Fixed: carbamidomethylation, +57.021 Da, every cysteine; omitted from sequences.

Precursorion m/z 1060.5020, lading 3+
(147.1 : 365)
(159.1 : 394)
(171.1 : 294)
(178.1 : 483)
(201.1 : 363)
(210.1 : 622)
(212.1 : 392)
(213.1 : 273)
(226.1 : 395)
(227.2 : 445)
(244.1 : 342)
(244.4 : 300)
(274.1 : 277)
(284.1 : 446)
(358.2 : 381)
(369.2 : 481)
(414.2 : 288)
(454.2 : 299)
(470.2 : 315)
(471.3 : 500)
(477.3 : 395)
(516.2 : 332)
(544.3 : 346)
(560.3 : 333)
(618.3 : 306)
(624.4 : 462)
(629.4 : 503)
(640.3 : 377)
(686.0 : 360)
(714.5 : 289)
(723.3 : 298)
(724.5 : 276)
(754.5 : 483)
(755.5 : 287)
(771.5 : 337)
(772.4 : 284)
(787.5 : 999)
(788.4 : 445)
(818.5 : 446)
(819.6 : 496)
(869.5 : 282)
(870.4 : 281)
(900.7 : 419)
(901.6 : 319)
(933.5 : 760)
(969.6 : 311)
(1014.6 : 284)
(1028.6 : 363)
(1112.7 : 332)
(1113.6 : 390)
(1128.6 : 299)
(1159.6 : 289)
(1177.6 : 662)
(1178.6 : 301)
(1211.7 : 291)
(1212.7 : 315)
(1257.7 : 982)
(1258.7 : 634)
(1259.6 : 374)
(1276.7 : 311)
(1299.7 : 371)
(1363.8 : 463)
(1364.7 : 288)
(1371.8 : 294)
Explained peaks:
m/z 147.1: y1
m/z 477.3: y5
m/z 624.4: y6
m/z 818.5: y8
m/z 933.5: y9
m/z 1177.6: y11
m/z 1276.7: y12
m/z 1363.8: y13
m/z 244.1: b2
m/z 171.1: b3 2+
m/z 470.2: b4
m/z 640.3: b6
m/z 787.5: b7
m/z 1028.6: b9
m/z 1257.7: b11
m/z 629.4: b11 2+
m/z 686.0: b12 2+
m/z 1159.6: y11-H2O
m/z 788.4: b7 isotope
m/z 1178.6: y11 isotope
m/z 1258.7: b11 isotope
m/z 1364.7: y13 isotope
Best candidate: KDPEGLFLQDNIVAEFSVDEN[+0.9840]GHM[+15.9949]SATAK - fairly high, 95%
Mods: deamidation on N21 and oxidation on M24
Elemental formula: C137H211N35O50S
Precursor mass error: +2.4 ppm
Precursor neutral mass: 3178.484 Da
Order not fixed by the main ion series: K1-D2, G5-L6, L8-Q9, D10-N11, V13-F16, D19-E20, G22-H23, S25-A28

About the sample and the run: The protein sample was treated with trypsin for digestion. The method of fragmentation was HCD. Fragment m/z values are accurate only to about 0.5.